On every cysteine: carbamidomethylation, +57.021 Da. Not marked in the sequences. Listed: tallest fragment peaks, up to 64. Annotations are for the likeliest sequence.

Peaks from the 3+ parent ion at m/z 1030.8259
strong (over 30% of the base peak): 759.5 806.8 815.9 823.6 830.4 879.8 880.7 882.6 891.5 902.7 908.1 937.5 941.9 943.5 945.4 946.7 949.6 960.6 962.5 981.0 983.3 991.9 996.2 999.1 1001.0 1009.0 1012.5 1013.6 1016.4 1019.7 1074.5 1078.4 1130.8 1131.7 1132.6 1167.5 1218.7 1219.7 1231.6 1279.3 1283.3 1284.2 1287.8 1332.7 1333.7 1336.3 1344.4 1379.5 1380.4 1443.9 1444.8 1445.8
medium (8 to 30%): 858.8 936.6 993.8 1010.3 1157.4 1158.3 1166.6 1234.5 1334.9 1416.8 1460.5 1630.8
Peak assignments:
759.5	y7 or b14^2
815.9	b15^2
830.4	y8
880.7	y17^2
1009.0	b19^2
1074.5	b20^2
1131.7	y11
1132.6	y11 M+1
1157.4	y22^2 or b22-H2O^2
1166.6	b11-H2O or b22^2
1218.7	y12
1219.7	y12 M+1
1234.5	y24^2
1283.3	y25^2
1287.8	b24^2
1332.7	y13
1344.4	b25^2
1630.8	b15
Top candidate: SGW[Dioxidation]YPPGHGNVFDALQNSGMLAELLAEGK
Estimated probability: 80%

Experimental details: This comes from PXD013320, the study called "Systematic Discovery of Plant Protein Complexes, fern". Sample: Ceratopteris richardii. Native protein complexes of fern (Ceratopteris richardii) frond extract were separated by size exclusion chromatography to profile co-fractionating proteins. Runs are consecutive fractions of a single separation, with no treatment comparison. Sample details: run type: fraction series; material: frond extract; extract: native extract, size exclusion chromatography. Digestion enzyme: trypsin. Instrument for these spectra: Orbitrap Fusion. Expect fragment mass errors of up to 0.5 m/z.